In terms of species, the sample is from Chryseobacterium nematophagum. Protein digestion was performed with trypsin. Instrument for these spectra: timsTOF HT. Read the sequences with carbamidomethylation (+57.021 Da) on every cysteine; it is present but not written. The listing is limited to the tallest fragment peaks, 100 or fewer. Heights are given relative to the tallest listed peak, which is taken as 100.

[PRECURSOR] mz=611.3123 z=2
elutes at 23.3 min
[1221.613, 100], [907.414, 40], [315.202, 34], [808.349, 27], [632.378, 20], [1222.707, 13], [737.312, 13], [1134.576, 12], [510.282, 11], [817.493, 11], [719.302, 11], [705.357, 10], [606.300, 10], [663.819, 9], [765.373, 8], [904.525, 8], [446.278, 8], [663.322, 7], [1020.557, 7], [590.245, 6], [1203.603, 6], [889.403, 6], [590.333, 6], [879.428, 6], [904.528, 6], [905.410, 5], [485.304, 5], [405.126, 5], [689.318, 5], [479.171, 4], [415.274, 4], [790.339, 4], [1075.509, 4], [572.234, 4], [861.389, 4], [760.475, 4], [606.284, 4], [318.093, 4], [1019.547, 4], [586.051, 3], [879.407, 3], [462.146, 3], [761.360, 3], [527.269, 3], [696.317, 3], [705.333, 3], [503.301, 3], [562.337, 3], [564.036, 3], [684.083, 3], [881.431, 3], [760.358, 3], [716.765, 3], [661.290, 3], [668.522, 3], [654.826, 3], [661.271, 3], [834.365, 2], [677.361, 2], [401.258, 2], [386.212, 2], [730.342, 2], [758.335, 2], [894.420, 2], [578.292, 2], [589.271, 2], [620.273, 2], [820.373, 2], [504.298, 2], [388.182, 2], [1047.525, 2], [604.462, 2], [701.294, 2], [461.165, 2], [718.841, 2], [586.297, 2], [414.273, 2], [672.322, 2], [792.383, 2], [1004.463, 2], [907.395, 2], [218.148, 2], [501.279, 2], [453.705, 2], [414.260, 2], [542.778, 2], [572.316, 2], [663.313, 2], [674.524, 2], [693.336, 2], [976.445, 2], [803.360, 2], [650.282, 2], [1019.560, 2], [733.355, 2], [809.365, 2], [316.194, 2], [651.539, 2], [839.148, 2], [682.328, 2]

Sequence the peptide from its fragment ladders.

The neutral mass of the precursor (m/z 611.3123, 2+) is 1220.610 Da.

The y series is read from the C-terminus and starts from water plus a proton (19.018):
y2 218.148: +199.130 = a gap, perhaps A + K
y3 315.202: +97.054 = P
y4 414.273: +99.071 = V
y5 485.304: +71.031 = A
y6 632.378: +147.074 = F
y7 760.475: +128.097 = K
y8 817.493: +57.018 = G
y9 904.525: +87.032 = S
y10 1019.547: +115.022 = D
y11 1134.576: +115.029 = D
Remaining mass between the last y ion and MH+: 87.04 = S

b series | from N-terminus | start H+ (1.007):
b ion 318.093: +317.086 = a gap, not read here
b ion 405.126: +87.033 = S
b ion 462.146: +57.020 = G
b ion 590.245: +128.099 = K
b ion 737.312: +147.067 = F
b ion 808.349: +71.037 = A
b ion 907.414: +99.065 = V
b ion 1004.463: +97.049 = P
b ion 1075.509: +71.046 = A
Last b ion to MH+ minus water: 128.10 = K

The match is the peptide SDDSGKFAVPAK. Its calculated mass is 1220.604 Da.

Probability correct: 0.99
Assigned peaks: 218.148 = y2 | 315.202 = y3 | 318.093 = b3 | 388.182 = internal DSGK | 405.126 = b4 | 414.273 = y4 | 446.278 = internal KFAV | 462.146 = b5 | 485.304 = y5 | 501.279 = y10-H2O 2+ | 510.282 = y10 2+ | 572.234 = b6-H2O | 590.245 = b6 | 632.378 = y6 | 719.302 = b7-H2O | 737.312 = b7 | 760.475 = y7 | 790.339 = b8-H2O | 808.349 = b8 | 817.493 = y8 | 889.403 = b9-H2O | 904.525 = y9 | 907.414 = b9 | 1004.463 = b10 | 1019.547 = y10 | 1075.509 = b11 | 1134.576 = y11 | 1221.613 = p